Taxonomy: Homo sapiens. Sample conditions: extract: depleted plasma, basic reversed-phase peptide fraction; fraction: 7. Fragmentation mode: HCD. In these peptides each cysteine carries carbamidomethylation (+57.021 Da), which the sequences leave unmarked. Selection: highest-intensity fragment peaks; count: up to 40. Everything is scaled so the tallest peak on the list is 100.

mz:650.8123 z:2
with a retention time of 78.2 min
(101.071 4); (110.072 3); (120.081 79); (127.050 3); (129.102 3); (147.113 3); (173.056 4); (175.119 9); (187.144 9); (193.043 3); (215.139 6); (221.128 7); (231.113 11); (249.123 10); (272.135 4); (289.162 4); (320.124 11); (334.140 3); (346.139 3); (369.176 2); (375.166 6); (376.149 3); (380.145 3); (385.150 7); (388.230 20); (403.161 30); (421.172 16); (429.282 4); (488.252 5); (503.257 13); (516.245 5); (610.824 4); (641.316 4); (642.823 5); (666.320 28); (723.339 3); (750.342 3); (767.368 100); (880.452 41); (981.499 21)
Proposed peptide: GDFTITYDVNR (firm, 99%)
Modifications: none
Elemental formula: C57H85N15O20
Precursor mass error: +0.4 ppm
Share of listed intensity explained: 87%
Taxon: Homo sapiens
Precursor neutral mass: 1299.610 Da
Assigned peaks:
(101.071 4) [unknown]; (110.072 3) [unknown]; (120.081 79) [Imm-F]; (127.050 3) [unknown]; (129.102 3) [unknown]; (147.113 3) [unknown]; (173.056 4) [b2]; (175.119 9) [y1]; (187.144 9) [internal TI-CO]; (193.043 3) [unknown]; (215.139 6) [internal TI]; (221.128 7) [internal FT-CO]; (231.113 11) [internal FT-H2O]; (249.123 10) [internal FT]; (272.135 4) [y2-NH3]; (289.162 4) [y2]; (320.124 11) [b3]; (334.140 3) [unknown]; (346.139 3) [unknown]; (369.176 2) [unknown]; (375.166 6) [unknown]; (376.149 3) [unknown]; (380.145 3) [internal TYD]; (385.150 7) [unknown]; (388.230 20) [y3]; (403.161 30) [b4-H2O]; (421.172 16) [b4]; (429.282 4) [unknown]; (488.252 5) [unknown]; (503.257 13) [y4]; (516.245 5) [b5-H2O]; (610.824 4) [unknown]; (641.316 4) [unknown]; (642.823 5) [unknown]; (666.320 28) [y5]; (723.339 3) [unknown]; (750.342 3) [y6-NH3]; (767.368 100) [y6]; (880.452 41) [y7]; (981.499 21) [y8]